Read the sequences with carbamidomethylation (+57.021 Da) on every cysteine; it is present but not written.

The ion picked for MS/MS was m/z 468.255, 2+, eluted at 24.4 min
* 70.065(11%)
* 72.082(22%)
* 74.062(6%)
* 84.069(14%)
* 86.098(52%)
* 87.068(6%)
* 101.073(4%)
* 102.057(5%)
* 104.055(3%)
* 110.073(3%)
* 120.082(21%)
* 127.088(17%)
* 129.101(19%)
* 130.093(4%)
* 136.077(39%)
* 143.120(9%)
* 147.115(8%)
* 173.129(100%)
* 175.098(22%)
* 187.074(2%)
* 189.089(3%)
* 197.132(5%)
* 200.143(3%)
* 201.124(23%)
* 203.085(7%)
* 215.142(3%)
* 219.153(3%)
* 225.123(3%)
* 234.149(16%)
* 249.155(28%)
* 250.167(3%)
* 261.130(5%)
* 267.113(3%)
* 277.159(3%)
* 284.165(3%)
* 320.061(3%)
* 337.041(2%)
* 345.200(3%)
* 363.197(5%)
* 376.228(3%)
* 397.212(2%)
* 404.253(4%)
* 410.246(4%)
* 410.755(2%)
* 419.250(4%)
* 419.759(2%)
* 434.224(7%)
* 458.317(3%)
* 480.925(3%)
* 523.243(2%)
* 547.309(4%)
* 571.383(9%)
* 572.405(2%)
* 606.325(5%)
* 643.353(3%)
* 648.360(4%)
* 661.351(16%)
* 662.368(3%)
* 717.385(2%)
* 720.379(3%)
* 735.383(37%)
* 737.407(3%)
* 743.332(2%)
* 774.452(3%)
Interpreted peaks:
y1 147.115
y2 234.149
y4 434.224
y5 547.309
y6 648.360
y7 735.383
b2 201.124
y1-H2O 129.101
y7-H2O 717.385
a2 173.129
internal ST 189.089
immonium L/I 86.098
immonium E 102.057
Best hit: SISTIAESK, confident, 99%
Elemental formula: C39H70N10O16
Calculated mass: 934.4971 Da
Explained intensity: 45%
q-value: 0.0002

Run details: The biological material was derived from Escherichia coli. Recorded for this sample: material: cells; extract: insoluble protein aggregates (detergent-washed pellet). The enzyme used for digestion was trypsin. The mass spectrometer used for acquisition was Q Exactive HF.